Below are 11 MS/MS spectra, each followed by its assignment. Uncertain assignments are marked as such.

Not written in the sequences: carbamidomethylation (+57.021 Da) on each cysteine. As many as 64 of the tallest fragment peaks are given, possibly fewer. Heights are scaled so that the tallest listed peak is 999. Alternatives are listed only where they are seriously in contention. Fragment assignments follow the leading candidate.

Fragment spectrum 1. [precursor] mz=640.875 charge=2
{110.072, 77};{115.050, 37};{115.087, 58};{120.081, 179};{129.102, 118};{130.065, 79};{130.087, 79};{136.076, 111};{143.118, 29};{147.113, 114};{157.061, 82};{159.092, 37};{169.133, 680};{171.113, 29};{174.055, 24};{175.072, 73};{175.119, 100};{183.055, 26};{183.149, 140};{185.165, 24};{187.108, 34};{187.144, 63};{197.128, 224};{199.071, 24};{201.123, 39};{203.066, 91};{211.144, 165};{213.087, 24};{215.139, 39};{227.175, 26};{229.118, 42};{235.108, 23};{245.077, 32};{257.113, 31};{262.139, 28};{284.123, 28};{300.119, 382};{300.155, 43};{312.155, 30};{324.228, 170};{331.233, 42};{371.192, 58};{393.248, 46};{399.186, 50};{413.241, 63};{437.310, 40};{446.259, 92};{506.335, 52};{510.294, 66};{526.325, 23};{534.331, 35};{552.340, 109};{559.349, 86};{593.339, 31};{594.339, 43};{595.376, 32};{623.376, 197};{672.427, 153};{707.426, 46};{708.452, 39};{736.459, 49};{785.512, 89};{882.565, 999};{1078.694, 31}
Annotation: nothing assigned
Leading candidate: no reliable match

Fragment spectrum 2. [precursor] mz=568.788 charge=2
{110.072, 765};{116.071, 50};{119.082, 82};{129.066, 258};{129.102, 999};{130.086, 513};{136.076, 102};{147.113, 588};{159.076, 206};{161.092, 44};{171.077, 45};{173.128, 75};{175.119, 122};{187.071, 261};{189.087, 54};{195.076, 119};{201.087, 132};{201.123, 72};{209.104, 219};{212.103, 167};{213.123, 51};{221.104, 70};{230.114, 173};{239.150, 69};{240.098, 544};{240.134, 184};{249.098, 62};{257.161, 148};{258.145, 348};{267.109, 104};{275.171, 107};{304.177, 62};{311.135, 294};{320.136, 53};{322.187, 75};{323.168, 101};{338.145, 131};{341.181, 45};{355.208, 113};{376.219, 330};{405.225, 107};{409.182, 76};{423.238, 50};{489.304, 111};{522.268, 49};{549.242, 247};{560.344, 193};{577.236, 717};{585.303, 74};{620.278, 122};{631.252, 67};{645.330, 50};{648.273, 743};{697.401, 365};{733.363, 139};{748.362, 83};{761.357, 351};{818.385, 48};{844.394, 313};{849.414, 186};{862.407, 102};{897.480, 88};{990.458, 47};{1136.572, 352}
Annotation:
y1-H2O: 129.102
y1-NH3: 130.086
y1: 147.113
int. SAA-H2O: 212.103
int. SAA: 230.114
y2-H2O: 257.161
y2-NH3: 258.145
y2: 275.171
y3: 376.219
y4: 489.304
a5: 549.242
y5: 560.344
b5: 577.236
a6: 620.278
b6-NH3: 631.252
b6: 648.273
a7: 733.363
b7: 761.357
b8-H2O: 844.394
b8: 862.407
b9: 990.458
parent: 1136.572
Leading candidate: DRM(+15.99)SAALTQK
Chance of being right: 0.85
Other possibilities: none in contention

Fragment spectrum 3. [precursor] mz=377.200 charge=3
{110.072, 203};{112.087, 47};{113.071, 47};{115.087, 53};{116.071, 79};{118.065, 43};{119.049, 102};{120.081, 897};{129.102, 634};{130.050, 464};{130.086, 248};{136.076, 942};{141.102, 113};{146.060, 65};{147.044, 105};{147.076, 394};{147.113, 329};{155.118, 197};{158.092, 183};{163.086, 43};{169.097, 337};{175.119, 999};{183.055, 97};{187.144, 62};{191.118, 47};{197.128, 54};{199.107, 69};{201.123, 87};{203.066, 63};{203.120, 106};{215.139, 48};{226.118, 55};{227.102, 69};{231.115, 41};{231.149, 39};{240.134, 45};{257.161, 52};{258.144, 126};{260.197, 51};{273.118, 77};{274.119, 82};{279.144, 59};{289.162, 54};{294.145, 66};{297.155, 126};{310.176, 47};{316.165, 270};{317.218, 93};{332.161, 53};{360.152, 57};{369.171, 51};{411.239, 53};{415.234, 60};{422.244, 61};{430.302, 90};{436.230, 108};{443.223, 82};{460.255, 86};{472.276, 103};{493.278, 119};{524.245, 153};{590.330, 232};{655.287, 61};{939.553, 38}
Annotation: nothing assigned
Leading candidate: none found

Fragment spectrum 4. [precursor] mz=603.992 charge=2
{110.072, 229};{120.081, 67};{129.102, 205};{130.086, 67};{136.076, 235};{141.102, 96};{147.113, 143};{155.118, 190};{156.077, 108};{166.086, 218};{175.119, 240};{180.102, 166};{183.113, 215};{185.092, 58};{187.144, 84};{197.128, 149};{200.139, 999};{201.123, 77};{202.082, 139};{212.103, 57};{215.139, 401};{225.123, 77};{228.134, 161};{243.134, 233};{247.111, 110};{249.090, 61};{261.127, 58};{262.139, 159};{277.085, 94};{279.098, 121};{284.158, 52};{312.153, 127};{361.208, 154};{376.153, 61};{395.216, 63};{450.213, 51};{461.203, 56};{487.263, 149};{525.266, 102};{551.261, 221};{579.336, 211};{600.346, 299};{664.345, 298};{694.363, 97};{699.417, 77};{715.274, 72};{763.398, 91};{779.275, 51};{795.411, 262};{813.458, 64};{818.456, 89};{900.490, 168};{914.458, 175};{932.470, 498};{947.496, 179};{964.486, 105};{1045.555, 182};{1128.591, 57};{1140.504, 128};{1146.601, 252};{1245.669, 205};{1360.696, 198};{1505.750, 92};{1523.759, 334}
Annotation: nothing assigned
Leading candidate: no peptide assigned

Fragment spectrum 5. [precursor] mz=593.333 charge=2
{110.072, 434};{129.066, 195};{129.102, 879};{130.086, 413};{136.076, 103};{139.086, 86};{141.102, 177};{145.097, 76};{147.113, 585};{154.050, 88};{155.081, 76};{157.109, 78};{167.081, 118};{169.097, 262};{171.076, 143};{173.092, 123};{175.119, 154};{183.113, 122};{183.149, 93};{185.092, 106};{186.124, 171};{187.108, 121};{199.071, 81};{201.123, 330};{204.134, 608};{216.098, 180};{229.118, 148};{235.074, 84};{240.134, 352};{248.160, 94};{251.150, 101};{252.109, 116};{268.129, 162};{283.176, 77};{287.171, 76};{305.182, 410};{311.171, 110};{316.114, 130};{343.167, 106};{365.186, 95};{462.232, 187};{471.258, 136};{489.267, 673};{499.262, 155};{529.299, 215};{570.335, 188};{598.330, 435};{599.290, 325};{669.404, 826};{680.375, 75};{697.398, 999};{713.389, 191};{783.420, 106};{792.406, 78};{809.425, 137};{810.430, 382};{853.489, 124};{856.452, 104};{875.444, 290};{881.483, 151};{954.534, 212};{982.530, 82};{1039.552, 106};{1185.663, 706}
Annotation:
y1-H2O: 129.102
y1-NH3: 130.086
y1: 147.113
int. PS-H2O: 167.081
int. PS: 185.092
y2-H2O: 186.124
y2-NH3: 187.108
y2: 204.134
y3-H2O: 287.171
y3: 305.182
y5-H2O: 471.258
y5: 489.267
b5: 499.262
a6: 570.335
b6: 598.330
a7: 669.404
b7-NH3: 680.375
b7: 697.398
a9: 853.489
b9: 881.483
y10-H2O: 954.534
b10: 982.530
b11: 1039.552
parent: 1185.663
Leading candidate: RGEGVVVPSTGK
Chance of being right: 0.99
Other possibilities: none in contention

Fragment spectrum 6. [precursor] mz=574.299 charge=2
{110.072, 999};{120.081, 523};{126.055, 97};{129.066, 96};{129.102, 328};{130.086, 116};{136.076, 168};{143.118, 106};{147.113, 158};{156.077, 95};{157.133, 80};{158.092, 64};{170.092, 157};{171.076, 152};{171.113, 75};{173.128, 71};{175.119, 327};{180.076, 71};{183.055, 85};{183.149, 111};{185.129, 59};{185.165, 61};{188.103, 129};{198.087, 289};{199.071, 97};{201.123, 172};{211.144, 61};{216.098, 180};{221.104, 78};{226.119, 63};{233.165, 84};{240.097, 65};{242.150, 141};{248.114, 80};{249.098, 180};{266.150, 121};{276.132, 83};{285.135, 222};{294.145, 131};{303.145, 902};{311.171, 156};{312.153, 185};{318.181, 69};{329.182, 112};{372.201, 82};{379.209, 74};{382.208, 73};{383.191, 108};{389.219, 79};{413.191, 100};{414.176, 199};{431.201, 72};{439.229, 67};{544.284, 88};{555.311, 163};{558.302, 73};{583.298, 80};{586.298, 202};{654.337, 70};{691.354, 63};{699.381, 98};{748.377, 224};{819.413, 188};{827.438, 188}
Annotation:
y1-H2O: 129.102
y1-NH3: 130.086
y1: 147.113
a2: 188.103
b2-H2O: 198.087
b2-NH3: 199.071
b2: 216.098
b3-H2O: 311.171
b3-NH3: 312.153
b3: 329.182
y6: 819.413
Leading candidate: QSLNWSWVK
Chance of being right: 0.35
Other possibilities: none in contention

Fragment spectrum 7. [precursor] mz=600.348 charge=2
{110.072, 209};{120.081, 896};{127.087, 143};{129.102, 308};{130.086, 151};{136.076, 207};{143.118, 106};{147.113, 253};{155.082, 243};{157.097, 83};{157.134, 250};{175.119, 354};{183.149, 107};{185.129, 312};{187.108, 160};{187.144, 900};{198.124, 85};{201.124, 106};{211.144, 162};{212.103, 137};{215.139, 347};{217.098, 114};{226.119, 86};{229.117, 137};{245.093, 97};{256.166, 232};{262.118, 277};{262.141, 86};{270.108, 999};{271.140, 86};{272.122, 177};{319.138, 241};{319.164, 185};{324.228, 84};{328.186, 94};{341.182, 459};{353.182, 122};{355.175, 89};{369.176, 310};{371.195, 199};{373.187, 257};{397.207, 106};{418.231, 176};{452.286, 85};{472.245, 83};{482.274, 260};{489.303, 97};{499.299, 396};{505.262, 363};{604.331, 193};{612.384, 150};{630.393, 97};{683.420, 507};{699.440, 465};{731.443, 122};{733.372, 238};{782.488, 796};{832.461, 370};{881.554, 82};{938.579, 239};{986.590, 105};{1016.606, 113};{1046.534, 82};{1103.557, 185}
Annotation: nothing assigned
Leading candidate: unassigned

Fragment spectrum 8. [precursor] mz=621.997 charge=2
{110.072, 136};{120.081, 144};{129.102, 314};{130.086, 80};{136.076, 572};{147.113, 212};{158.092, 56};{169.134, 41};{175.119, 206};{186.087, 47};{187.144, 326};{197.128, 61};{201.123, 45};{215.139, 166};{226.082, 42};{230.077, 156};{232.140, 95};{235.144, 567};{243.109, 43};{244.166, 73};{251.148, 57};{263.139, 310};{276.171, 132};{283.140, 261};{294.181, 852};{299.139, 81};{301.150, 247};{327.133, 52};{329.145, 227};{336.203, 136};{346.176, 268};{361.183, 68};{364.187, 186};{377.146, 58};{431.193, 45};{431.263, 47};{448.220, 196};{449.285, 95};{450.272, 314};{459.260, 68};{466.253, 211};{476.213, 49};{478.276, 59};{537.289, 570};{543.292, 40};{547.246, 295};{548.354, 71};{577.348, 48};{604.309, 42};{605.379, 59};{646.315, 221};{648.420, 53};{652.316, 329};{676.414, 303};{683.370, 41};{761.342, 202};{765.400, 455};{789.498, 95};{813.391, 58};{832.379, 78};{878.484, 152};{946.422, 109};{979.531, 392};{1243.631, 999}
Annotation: nothing assigned
Leading candidate: no peptide assigned

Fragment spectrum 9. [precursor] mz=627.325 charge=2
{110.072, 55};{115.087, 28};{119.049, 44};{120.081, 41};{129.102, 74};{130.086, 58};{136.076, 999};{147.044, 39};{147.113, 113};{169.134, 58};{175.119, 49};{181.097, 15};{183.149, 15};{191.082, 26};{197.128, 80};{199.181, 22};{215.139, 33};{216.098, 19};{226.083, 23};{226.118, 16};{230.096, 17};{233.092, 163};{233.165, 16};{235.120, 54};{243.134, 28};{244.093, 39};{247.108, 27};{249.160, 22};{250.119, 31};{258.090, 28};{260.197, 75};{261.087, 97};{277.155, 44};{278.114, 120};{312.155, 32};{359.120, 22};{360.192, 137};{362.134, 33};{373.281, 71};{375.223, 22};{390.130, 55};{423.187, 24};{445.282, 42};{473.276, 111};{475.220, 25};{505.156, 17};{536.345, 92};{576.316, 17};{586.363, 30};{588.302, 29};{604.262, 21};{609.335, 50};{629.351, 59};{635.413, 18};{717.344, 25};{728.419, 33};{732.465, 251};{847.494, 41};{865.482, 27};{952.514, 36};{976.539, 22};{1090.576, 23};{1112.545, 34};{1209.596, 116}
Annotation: nothing assigned
Leading candidate: unknown

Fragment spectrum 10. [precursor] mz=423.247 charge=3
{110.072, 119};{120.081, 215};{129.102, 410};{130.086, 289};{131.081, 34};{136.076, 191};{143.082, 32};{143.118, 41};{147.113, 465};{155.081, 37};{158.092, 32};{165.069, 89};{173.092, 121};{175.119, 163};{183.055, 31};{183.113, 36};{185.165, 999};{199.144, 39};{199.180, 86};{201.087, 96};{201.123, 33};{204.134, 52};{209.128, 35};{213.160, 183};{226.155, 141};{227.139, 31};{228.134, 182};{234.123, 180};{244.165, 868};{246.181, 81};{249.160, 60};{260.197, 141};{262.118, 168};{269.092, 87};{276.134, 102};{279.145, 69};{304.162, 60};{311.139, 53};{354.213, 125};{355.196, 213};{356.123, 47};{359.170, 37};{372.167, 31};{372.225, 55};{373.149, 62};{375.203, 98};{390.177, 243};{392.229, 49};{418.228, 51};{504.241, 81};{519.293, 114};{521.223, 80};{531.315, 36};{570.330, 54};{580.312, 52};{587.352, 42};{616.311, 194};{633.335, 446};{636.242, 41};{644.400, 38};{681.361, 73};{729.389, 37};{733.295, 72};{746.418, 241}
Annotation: nothing assigned
Leading candidate: unknown

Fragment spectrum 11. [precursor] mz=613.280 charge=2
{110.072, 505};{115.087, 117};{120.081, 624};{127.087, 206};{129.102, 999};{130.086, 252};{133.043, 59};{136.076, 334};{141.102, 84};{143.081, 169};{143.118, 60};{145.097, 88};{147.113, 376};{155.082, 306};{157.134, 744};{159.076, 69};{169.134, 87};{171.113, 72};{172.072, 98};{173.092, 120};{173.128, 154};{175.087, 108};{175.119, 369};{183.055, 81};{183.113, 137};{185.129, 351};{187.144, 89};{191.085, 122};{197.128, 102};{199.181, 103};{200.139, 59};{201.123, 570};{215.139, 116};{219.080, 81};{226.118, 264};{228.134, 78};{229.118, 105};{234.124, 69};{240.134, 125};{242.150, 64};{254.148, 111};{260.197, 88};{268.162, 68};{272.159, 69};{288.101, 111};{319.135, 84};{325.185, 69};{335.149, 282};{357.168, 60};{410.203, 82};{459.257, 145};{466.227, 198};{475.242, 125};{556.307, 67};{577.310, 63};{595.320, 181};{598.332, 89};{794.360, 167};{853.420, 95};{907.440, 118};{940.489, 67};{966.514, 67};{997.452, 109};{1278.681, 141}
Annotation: nothing assigned
Leading candidate: no confident match

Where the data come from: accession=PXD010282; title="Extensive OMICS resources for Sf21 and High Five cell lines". Species listed for the study: Spodoptera frugiperda and Trichoplusia ni. Digestion: trypsin. Processing: isotope clusters collapsed and converted to charge 1; other peaks left as measured.